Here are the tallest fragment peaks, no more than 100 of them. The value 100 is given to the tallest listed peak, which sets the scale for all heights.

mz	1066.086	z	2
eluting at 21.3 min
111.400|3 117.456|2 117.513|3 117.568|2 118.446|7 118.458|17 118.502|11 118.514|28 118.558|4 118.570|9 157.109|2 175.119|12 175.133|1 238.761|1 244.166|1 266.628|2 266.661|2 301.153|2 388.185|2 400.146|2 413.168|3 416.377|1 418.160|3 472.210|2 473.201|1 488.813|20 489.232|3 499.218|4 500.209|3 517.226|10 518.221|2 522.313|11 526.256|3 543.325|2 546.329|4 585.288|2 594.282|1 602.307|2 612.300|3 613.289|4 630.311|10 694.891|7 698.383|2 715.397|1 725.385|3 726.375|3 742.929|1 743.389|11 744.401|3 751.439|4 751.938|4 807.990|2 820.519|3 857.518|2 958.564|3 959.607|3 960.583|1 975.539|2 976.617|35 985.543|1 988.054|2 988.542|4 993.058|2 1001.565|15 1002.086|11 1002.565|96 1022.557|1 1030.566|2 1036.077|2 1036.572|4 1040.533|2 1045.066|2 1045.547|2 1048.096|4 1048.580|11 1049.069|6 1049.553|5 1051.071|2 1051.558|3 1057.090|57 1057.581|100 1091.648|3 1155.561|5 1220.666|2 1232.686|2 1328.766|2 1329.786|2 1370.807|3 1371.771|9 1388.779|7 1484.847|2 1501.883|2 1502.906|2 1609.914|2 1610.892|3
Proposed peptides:
- ESSNVILPAEDGKLRPHLR [99%]
Modified residues: none
Share of listed intensity explained: 53%
Bonds covered: 10 of 18
Source protein: L-glutamate gamma-semialdehyde dehydrogenase (Amuc_2066, B2UPA5)
Species: Akkermansia muciniphila
Observed mass: 2130.157 Da
Peak labels: 175.119 (y1 +R); 522.313 (y4 +PHL); 976.617 (y8); 1091.648 (y9 +D); 546.329 (y9++); 1220.666 (y10 +E); 1388.779 (y12 +PA); 694.891 (y12++); 1501.883 (y13 +L); 751.439 (y13++); 807.990 (y14++ +I); 857.518 (y15++ +V); 1001.565 (y18++ +SSN); 418.160 (b4); 517.226 (b5 +V); 630.311 (b6 +I); 743.389 (b7 +L); 1040.533 (b10 +PAE); 1155.561 (b11 +D); 157.109 (y1-H2O); 959.607 (y8-NH3); 1371.771 (y12-NH3); 1484.847 (y13-NH3); 742.929 (y13-NH3++); 993.058 (y18-NH3++); 400.146 (b4-H2O); 499.218 (b5-H2O); 500.209 (b5-NH3); 612.300 (b6-H2O); 613.289 (b6-NH3); 725.385 (b7-H2O); 726.375 (b7-NH3); 489.232 (a5); 715.397 (a7); 1057.090 (precursor-H2O++); 1057.581 (precursor-NH3++); 301.153 (SNV internal); 388.185 (SSNV internal); 413.168 (PAED internal); 751.938 (y13++ isotope)

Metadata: The material is from Akkermansia muciniphila ATCC BAA-835. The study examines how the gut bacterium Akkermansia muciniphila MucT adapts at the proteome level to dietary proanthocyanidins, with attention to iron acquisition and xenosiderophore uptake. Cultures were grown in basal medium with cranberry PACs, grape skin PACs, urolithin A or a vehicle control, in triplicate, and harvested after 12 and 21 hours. Experimental condition: strain: MucT (ATCC BAA-835); material: cells; medium: basal medium; treatment: vehicle control; time: 21 h. Proteolysis was carried out with trypsin. Instrument used: Orbitrap Exploris 480. Fragmentation used: HCD.